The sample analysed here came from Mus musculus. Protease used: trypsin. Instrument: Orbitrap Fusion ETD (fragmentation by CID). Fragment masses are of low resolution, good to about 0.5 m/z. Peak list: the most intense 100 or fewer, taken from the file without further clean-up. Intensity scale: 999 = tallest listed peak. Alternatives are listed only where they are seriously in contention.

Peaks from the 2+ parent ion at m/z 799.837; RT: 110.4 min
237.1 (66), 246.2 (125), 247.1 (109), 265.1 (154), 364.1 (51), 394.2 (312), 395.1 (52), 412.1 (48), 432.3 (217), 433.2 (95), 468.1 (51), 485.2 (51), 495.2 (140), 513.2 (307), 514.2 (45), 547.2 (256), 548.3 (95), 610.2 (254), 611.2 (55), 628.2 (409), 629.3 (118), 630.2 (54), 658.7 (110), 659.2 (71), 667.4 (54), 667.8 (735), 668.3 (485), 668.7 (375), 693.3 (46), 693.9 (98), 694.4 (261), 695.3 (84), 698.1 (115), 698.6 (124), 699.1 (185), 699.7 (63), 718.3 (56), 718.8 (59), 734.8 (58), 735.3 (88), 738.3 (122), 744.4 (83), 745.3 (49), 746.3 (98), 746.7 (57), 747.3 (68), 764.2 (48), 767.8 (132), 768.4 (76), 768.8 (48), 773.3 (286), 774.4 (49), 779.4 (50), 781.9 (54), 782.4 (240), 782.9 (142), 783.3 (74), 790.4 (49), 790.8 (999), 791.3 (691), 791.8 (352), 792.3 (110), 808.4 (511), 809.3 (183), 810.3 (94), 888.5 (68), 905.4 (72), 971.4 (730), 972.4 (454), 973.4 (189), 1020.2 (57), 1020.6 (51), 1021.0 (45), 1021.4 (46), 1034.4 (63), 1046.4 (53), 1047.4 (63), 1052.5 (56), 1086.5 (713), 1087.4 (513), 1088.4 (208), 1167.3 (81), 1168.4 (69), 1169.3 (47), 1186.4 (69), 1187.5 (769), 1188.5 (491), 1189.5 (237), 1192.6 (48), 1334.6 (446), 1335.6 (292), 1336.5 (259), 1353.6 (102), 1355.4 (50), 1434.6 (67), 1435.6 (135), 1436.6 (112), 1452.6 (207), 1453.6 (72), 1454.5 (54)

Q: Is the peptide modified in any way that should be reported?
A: Reportable modification: yes; oxidation on M8.

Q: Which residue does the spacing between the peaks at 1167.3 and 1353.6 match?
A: The match is tryptophan (W): gap 186.3, residue mass 186.1.

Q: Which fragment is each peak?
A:
246.2 y2 +VK
432.3 y3 +W
547.2 y4 +D
694.4 y5 +M(+15.99)
808.4 y6 +N
971.4 y7 +Y
1086.5 y8 +D
1187.5 y9 +T
1334.6 y10 +F
667.8 y10^2
1435.6 y11 +T
718.3 y11^2
265.1 b2 +YT
412.1 b3 +F
513.2 b4 +T
628.2 b5 +D
905.4 b7 +YN
1052.5 b8 +M(+15.99)
1167.3 b9 +D
1353.6 b10 +W
1452.6 b11 +V
790.4 y6-18
658.7 y10-18^2
394.2 b3-18
495.2 b4-18
610.2 b5-18
773.3 b6-18
888.5 b7-17
1034.4 b8-18
1434.6 b11-18
237.1 a2
485.2 a4
790.8 prec-18^2
514.2 b4 iso1
548.3 y4 iso1
629.3 b5 iso1
695.3 y5 iso1
774.4 b6-18 iso1
809.3 y6 iso1
972.4 y7 iso1
1087.4 y8 iso1
1168.4 b9 iso1
1188.5 y9 iso1
1335.6 y10 iso1
1436.6 y11 iso1
1453.6 b11 iso1

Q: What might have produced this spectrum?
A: YTFTDYNM(+15.99)DWVK (0.90)

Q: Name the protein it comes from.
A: Immunoglobulin heavy variable V1-18 (Ighv1-18, A0A0A6YXN4), residues 46 to 57.